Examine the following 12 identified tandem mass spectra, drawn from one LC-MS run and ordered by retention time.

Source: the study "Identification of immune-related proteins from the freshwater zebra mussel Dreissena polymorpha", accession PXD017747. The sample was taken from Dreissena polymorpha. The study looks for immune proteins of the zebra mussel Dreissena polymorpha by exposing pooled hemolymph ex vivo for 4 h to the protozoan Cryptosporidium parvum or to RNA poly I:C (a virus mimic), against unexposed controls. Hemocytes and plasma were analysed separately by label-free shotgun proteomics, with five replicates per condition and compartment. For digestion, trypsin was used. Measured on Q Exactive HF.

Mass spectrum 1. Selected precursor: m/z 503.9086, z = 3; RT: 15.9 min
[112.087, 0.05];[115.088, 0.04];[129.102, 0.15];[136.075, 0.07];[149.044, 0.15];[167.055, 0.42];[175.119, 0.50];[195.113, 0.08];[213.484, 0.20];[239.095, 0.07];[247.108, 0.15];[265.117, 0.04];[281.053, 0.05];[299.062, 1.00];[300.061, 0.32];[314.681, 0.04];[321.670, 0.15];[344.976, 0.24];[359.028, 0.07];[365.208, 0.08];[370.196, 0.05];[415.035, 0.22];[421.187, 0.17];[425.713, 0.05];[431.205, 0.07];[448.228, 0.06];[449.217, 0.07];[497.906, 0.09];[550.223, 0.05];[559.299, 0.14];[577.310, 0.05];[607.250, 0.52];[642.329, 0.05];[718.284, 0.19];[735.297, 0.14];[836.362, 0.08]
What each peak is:
175.119 y1
421.187 y3
550.223 y4
607.250 y5
735.297 y6
836.362 y7
449.217 b3
577.310 b4
718.284 y6-NH3
431.205 b3-H2O
559.299 b4-H2O
265.117 a2
497.906 p-H2O(3+)
112.087 imm(R-NH3)
136.075 imm(Y)
Suggested sequence: EYRKPTQGEMDR
Probability correct: 99%
Elemental formula: C62H100N20O22S
Mass error: -0.1 ppm
Bond coverage: 8 of 11

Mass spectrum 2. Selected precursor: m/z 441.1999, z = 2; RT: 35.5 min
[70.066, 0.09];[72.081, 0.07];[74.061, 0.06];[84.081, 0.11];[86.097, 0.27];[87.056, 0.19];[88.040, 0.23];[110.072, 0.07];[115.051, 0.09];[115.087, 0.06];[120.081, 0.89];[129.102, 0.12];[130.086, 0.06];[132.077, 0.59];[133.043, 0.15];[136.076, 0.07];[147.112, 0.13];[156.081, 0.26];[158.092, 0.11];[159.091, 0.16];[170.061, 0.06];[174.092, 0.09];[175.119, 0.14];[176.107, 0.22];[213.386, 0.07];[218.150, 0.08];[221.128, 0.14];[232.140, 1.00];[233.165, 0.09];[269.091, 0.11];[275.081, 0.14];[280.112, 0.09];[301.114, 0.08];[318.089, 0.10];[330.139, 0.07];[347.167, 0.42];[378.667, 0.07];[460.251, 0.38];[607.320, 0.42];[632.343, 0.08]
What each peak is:
175.119 y1
232.140 y2
347.167 y3
460.251 y4
607.320 y5
275.081 b2
158.092 y1-NH3
330.139 y3-NH3
87.056 a1
86.097 imm(L/I)
88.040 imm(D)
120.081 imm(F)
133.043 imm(C(cam))
Suggested sequence: NC[Carbamidomethyl]FIDGR
Probability correct: 99%
Elemental formula: C36H56N12O12S
Mass error: -1.0 ppm
Bond coverage: 5 of 6

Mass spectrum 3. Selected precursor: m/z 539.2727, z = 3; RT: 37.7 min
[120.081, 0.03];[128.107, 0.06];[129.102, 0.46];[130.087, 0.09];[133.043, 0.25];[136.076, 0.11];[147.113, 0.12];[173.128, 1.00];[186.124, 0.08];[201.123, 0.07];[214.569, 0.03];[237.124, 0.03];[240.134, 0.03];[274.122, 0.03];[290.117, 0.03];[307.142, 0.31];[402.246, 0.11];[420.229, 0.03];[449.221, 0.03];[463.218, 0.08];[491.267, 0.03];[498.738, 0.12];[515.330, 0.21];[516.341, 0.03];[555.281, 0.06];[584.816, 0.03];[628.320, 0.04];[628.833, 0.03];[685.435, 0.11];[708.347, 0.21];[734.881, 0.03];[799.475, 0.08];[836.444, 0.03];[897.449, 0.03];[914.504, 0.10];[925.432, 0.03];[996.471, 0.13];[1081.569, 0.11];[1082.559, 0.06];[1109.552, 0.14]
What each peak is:
147.113 y1
307.142 y2
420.229 y3
491.267 y4
584.816 y10(2+)
708.347 y12(2+)
201.123 b2
129.102 y1-H2O
130.087 y1-NH3
290.117 y2-NH3
173.128 a2
274.122 internal IC[Carbamidomethyl]
133.043 imm(C(cam))
Suggested sequence: SIC[Carbamidomethyl]SHLRDGVALC[Carbamidomethyl]K
Probability correct: 99%
Elemental formula: C66H114N22O21S2
Mass error: -0.5 ppm
Bond coverage: 6 of 13

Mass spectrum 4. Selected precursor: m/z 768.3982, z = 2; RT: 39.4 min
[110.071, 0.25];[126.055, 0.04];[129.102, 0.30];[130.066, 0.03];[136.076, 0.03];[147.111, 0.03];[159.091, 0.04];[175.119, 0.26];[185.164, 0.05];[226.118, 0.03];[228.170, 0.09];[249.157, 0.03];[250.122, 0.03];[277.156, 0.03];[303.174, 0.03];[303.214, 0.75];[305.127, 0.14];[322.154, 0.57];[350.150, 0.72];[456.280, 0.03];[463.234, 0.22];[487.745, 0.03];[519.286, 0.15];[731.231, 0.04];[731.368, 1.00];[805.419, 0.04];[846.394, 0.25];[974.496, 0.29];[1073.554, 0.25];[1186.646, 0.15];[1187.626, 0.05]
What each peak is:
175.119 y1
303.214 y2
519.286 y4
731.368 y6
846.394 y7
974.496 y8
487.745 y8(2+)
1073.554 y9
1186.646 y10
350.150 b2
463.234 b3
805.419 b6
322.154 a2
228.170 internal VK
249.157 internal YI-CO
277.156 internal YI
456.280 internal IVKD
136.076 imm(Y)
159.091 imm(W)
Suggested sequence: WYIVKDPDTDKR
Probability correct: 99%
Elemental formula: C70H106N18O21
Mass error: +2.5 ppm
Bond coverage: 8 of 11

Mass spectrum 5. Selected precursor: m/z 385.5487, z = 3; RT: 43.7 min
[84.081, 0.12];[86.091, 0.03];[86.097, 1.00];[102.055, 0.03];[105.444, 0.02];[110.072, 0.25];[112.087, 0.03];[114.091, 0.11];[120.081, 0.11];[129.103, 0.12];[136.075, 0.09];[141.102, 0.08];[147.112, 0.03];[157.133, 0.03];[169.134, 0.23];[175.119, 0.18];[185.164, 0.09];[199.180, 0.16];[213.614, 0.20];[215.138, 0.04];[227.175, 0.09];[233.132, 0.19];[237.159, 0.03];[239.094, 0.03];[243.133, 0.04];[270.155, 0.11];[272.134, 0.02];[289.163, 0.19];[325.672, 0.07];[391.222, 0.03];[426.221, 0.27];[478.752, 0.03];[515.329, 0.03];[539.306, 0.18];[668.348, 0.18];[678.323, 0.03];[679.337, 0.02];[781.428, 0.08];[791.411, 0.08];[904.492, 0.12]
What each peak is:
175.119 y1
289.163 y2
426.221 y3
213.614 y3(2+)
539.306 y4
270.155 y4(2+)
668.348 y5
781.428 y6
391.222 y6(2+)
272.134 y2-NH3
325.672 y5-H2O(2+)
233.132 a2
199.180 internal IL-CO
215.138 internal LE-CO
227.175 internal IL
243.133 internal LE
86.097 imm(L/I)
102.055 imm(E)
110.072 imm(H)
112.087 imm(R-NH3)
Suggested sequence: M[Oxidation]ILLEIHNR
Probability correct: 99%
Elemental formula: C50H87N15O14S
Mass error: -3.0 ppm
Bond coverage: 6 of 8

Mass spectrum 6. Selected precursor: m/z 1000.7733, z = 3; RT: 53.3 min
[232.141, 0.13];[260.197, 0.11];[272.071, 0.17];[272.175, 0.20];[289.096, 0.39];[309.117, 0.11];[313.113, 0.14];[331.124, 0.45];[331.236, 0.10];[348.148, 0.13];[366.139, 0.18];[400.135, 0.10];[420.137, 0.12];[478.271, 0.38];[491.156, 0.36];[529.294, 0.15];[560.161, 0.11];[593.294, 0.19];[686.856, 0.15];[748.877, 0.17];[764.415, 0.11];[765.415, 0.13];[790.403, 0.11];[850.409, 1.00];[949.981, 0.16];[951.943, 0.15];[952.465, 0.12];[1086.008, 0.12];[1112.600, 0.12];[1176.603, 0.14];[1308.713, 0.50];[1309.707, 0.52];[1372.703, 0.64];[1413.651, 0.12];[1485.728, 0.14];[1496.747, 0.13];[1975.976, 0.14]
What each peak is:
260.197 y2
331.236 y3
478.271 y4
593.294 y5
1176.603 y10
1372.703 y12
686.856 y12(2+)
331.124 b3
491.156 b4
1112.600 y10-CH4SO
1308.713 y12-CH4SO
313.113 b3-H2O
420.137 internal QC[Carbamidomethyl]M
1309.707 y12-CH4SO isotope
Suggested sequence: SDQC[Carbamidomethyl]QC[Carbamidomethyl]MQSQC[Carbamidomethyl]SKPVNQELVDM[Oxidation]ALK
Probability correct: 90%
Elemental formula: C118H198N36O45S5
Mass error: +2.2 ppm
Bond coverage: 8 of 24

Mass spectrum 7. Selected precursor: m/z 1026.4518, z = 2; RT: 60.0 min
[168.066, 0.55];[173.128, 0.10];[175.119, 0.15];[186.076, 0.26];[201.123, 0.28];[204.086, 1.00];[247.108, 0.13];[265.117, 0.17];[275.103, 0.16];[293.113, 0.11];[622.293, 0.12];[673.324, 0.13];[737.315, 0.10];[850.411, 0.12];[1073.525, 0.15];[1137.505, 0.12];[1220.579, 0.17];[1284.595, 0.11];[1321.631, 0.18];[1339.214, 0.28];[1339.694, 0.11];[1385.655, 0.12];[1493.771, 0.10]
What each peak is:
175.119 y1
622.293 y5
737.315 y6
850.411 y7
1137.505 y10
1284.595 y11
1385.655 y12
293.113 b2
673.324 y6-CH4SO
1073.525 y10-CH4SO
1321.631 y12-CH4SO
275.103 b2-H2O
265.117 a2
Suggested sequence: EYESGTTFDATLDATQM[Oxidation]R
Probability correct: 90%
Elemental formula: C85H130N22O35S
Mass error: +4.9 ppm
Bond coverage: 8 of 17

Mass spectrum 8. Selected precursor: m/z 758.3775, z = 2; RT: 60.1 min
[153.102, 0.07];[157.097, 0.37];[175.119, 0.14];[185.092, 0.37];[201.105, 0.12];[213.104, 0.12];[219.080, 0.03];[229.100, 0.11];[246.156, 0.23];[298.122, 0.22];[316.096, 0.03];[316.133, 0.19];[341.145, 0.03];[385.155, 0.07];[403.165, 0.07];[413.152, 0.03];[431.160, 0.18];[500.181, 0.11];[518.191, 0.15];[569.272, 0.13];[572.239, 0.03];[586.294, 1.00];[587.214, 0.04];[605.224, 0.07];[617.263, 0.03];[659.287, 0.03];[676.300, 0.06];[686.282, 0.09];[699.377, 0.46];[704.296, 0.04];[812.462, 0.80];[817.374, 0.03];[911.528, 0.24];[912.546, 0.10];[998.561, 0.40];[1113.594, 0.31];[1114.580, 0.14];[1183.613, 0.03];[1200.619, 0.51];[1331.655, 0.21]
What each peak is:
175.119 y1
246.156 y2
586.294 y5
699.377 y6
812.462 y7
911.528 y8
998.561 y9
1113.594 y10
1200.619 y11
1331.655 y12
185.092 b2
316.133 b3
403.165 b4
518.191 b5
605.224 b6
704.296 b7
817.374 b8
569.272 y5-NH3
298.122 b3-H2O
385.155 b4-H2O
500.181 b5-H2O
587.214 b6-H2O
686.282 b7-H2O
157.097 a2
676.300 a7
201.105 internal PM-CO
219.080 internal MS
229.100 internal PM
341.145 internal PNE
431.160 internal PMSD
617.263 internal PMSDSV
Suggested sequence: SPMSDSVLLPNEAR
Probability correct: 99%
Elemental formula: C63H106N18O23S
Mass error: +0.4 ppm
Bond coverage: 10 of 13

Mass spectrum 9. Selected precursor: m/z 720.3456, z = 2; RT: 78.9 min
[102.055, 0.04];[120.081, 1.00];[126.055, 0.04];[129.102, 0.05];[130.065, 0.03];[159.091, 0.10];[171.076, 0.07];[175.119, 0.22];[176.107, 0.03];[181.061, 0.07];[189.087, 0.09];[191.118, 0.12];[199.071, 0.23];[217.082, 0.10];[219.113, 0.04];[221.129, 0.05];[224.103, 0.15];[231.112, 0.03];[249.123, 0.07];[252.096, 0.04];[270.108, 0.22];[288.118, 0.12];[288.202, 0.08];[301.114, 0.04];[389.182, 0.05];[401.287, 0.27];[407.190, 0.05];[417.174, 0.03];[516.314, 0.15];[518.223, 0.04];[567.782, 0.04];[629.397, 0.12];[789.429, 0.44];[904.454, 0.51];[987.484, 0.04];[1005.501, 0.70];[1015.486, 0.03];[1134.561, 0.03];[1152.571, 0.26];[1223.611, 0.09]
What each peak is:
175.119 y1
288.202 y2
401.287 y3
516.314 y4
629.397 y5
789.429 y6
904.454 y7
1005.501 y8
1152.571 y9
1223.611 y10
217.082 b2
288.118 b3
987.484 y8-H2O
1134.561 y9-H2O
567.782 y9-H2O(2+)
199.071 b2-H2O
270.108 b3-H2O
417.174 b4-H2O
518.223 b5-H2O
102.055 a1
189.087 a2
191.118 internal AF-CO
219.113 internal AF
221.129 internal FT-CO
231.112 internal FT-H2O
249.123 internal FT
407.190 internal SAFT
120.081 imm(F)
Suggested sequence: ESAFTDC[Carbamidomethyl]LDLLR
Probability correct: 99%
Elemental formula: C61H98N16O22S
Mass error: +0.3 ppm
Bond coverage: 10 of 11

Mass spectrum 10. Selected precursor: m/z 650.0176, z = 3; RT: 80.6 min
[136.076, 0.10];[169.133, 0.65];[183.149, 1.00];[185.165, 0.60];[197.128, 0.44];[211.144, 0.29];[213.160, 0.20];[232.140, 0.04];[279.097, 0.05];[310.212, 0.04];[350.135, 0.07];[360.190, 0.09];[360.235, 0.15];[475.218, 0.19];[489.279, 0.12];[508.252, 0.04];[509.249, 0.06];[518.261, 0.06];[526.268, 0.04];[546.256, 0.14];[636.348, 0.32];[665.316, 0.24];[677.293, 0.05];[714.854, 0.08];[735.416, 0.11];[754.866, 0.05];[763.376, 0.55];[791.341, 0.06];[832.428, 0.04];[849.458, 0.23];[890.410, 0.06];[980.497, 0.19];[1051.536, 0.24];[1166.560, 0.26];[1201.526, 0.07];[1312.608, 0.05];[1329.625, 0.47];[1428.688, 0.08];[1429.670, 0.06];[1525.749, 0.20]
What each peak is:
360.235 y3
489.279 y4
636.348 y5
735.416 y6
849.458 y7
980.497 y8
1051.536 y9
526.268 y9(2+)
1166.560 y10
1329.625 y11
665.316 y11(2+)
1428.688 y12
714.854 y12(2+)
1525.749 y13
763.376 y13(2+)
213.160 b2
310.212 b3
832.428 y7-NH3
1312.608 y11-NH3
754.866 y13-NH3(2+)
185.165 a2
169.133 internal VP-CO
183.149 internal PI-CO
197.128 internal VP
211.144 internal PI
279.097 internal YD
350.135 internal YDA
360.190 internal PVY
475.218 internal PVYD
546.256 internal PVYDA
677.293 internal PVYDAM
136.076 imm(Y)
Suggested sequence: IVPIPVYDAMNVFEGRK
Probability correct: 99%
Elemental formula: C90H142N22O24S
Mass error: +1.1 ppm
Bond coverage: 13 of 16

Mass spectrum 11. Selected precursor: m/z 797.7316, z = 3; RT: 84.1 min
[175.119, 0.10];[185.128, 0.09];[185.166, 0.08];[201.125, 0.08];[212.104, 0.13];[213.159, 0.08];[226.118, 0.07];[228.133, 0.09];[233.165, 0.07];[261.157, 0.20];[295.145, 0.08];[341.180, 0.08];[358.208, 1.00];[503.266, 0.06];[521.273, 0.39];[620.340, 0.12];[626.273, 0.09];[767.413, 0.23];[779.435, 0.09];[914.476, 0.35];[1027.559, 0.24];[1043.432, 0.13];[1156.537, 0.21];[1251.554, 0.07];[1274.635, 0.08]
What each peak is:
261.157 y2
358.208 y3
521.273 y4
620.340 y5
767.413 y6
914.476 y7
1027.559 y8
228.133 b2
1251.554 b13
341.180 y3-NH3
201.125 internal TV
212.104 internal PN
295.145 internal FF
Suggested sequence: INSGGC[Carbamidomethyl]YTVGGQGLLFFVYPNK
Probability correct: 90%
Elemental formula: C110H163N27O31S
Mass error: +0.0 ppm
Bond coverage: 9 of 21

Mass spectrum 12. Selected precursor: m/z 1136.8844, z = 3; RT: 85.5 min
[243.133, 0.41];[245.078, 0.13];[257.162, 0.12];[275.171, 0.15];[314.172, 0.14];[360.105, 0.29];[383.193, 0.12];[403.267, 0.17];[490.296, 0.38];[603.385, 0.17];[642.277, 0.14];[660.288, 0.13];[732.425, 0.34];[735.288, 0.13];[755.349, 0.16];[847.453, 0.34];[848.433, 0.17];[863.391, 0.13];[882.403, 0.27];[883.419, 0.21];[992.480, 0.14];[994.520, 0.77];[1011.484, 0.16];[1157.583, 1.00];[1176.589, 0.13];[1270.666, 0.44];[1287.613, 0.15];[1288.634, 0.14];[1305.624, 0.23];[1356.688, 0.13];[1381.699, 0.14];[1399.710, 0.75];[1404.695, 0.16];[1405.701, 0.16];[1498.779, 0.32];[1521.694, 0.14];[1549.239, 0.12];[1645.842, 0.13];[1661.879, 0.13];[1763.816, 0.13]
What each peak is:
275.171 y2
403.267 y3
490.296 y4
603.385 y5
732.425 y6
847.453 y7
994.520 y8
1157.583 y9
1270.666 y10
1399.710 y11
1498.779 y12
1645.842 y13
243.133 b2
314.172 b3
660.288 b7
1176.589 b11
1305.624 b12
1404.695 b13
1763.816 b16
882.403 b16(2+)
257.162 y2-H2O
1381.699 y11-H2O
383.193 b4-H2O
642.277 b7-H2O
755.349 b8-H2O
883.419 b9-H2O
1287.613 b12-H2O
245.078 internal DE
360.105 internal DED
1405.701 b13 isotope
Suggested sequence: ELASSGDIQKFEVDEDFVELYFDELSKQK
Probability correct: 99%
Elemental formula: C153H230N34O54
Mass error: +0.5 ppm
Bond coverage: 18 of 28